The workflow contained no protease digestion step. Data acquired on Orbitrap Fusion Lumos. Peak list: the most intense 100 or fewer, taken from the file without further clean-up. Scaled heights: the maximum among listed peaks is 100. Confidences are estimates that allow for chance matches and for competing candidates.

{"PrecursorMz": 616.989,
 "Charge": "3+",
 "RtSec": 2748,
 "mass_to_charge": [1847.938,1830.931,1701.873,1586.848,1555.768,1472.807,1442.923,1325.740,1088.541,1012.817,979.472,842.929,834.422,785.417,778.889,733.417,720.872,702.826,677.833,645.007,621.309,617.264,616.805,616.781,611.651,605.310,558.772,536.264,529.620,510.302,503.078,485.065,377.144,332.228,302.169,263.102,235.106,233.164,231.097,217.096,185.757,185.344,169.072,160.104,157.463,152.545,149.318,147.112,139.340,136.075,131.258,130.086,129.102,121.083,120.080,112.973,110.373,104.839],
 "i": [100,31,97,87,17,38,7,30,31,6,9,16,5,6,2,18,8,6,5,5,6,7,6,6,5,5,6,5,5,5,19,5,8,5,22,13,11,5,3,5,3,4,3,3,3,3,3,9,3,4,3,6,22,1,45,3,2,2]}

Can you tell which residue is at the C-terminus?
It is lysine (K).

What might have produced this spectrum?
* FDNFLRWHSSNLGKK (99%)

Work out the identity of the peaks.
Imm-F = 120.080, Imm-F isotope = 121.083, y1-H2O = 129.102, y1-NH3 = 130.086, y1 = 147.112, a2 = 235.106, b2 = 263.102, y3 = 332.228, b3 = 377.144, y13+++ = 529.620, b8++ = 558.772, b11++ = 702.826, y7 = 733.417, y13-NH3++ = 785.417, b7 = 979.472, y11 = 1325.740, y12 = 1472.807, y13 = 1586.848, y14 = 1701.873